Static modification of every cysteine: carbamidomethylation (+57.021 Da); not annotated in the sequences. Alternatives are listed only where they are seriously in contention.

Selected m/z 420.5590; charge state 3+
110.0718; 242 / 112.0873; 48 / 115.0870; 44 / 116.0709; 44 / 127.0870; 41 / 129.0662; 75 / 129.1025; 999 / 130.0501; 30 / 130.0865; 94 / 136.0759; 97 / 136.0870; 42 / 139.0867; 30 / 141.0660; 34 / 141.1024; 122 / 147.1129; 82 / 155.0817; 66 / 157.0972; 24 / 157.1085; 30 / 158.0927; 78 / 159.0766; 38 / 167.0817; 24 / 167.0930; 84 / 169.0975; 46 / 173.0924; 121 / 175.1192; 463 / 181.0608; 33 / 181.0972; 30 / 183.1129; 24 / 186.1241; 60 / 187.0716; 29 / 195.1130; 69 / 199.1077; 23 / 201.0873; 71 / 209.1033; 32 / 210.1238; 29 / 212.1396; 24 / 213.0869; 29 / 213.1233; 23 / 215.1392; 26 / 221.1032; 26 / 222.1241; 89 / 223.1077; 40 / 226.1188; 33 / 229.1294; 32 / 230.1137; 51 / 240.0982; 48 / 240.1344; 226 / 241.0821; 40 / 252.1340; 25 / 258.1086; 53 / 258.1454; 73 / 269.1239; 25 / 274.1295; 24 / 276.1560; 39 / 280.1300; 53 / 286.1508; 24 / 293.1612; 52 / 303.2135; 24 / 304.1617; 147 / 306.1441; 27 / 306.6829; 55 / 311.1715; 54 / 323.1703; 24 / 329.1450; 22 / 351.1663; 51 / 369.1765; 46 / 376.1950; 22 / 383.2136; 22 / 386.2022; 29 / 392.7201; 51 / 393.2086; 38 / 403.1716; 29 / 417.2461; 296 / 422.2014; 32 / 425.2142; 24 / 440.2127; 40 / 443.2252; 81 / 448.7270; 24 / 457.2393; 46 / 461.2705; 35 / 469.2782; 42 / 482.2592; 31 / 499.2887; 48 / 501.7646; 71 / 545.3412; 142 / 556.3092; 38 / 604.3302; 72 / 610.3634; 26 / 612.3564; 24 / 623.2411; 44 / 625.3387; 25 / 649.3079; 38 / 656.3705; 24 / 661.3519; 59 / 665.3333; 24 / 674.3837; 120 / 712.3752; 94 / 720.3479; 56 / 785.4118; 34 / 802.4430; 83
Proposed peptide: EKAEQEKLER (very strong, 99%)
Modifications: none; Precursor mass error: +2.7 ppm; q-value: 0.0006; Residues whose order the peaks leave open: E1-K2, A3-E4
Peak assignments:
ion	m/z
y1	175.1192
y2	304.1617
y3	417.2461
y4	545.3412
y5	674.3837
y6	802.4430
y8^2	501.7646
b2	258.1454
y1-18	157.1085
y1-17	158.0927
y2-18	286.1508
y5-18	656.3705
y6-17	785.4118
y6-18^2	392.7201
y6-17^2	393.2086
y7-18^2	457.2393
b2-18	240.1344
b3-18	311.1715
b4-18	440.2127
b4-17^2	221.1032
internal-AEQ	329.1450
internal-QEK	386.2022
internal-QEKL	499.2887
imm R-17	112.0873

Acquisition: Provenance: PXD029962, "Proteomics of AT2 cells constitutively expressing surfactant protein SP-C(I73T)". Species of origin: Mus musculus. Recorded for this sample: strain: C57BL/6J; material: isolated lung alveolar type 2 cells; genotype: Sftpc I73T knock-in (I73T/CreERT). Digestion enzyme: trypsin. Spectra from Q Exactive HF, fragmentation method HCD.